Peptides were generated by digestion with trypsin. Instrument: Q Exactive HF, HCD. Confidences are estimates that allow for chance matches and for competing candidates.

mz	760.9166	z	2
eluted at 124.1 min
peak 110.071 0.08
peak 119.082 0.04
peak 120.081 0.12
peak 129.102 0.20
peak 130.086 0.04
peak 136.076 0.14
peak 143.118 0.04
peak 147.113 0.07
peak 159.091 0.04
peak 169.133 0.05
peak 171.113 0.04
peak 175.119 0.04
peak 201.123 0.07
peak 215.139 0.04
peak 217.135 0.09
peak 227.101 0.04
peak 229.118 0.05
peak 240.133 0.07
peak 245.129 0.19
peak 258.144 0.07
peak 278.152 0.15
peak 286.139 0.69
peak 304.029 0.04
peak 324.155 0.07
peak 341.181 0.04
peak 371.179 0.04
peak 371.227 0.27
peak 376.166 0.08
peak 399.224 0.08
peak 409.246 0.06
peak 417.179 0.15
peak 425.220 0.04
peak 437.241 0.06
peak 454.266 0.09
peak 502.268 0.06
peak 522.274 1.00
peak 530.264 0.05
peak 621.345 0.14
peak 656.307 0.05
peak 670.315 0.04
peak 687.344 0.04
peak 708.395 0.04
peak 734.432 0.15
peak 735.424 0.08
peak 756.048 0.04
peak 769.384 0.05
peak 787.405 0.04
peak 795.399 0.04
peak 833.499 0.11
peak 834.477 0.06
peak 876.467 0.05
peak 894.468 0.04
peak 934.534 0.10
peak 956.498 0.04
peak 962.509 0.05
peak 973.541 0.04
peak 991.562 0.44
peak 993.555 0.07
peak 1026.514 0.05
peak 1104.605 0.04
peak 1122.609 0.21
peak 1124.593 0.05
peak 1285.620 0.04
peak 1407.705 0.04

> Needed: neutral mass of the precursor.
It is 1519.819 Da, since (m/z − 1.00728) × 2 gives that value.

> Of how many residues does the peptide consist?
14 residues.

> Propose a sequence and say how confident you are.
1. IGDLMGTVIVPFMK (99%)

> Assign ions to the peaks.
120.081 imm. F, 129.102 y1-H2O, 130.086 y1-NH3, 143.118 a2, 147.113 y1, 171.113 b2, 201.123 internal TV, 217.135 internal PF-CO, 229.118 internal DL, 245.129 internal PF, 258.144 a3, 278.152 y2, 286.139 b3, 371.227 a4, 376.166 internal PFM, 399.224 b4, 417.179 internal GDLM, 425.220 y3, 502.268 a5, 522.274 y4, 530.264 b5, 621.345 y5, 670.315 b7-H2O, 734.432 y6, 769.384 b8-H2O, 787.405 b8, 833.499 y7, 934.534 y8, 973.541 y9-H2O, 991.562 y9, 1104.605 y10-H2O, 1122.609 y10

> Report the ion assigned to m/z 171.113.
m/z 171.113 is assigned as b2, that is, the first 2 residues (IG), charge 1+.

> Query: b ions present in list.
b2, b3, b4, b5 and b8.

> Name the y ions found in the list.
y1, y2, y3, y4, y5, y6, y7, y8, y9 and y10.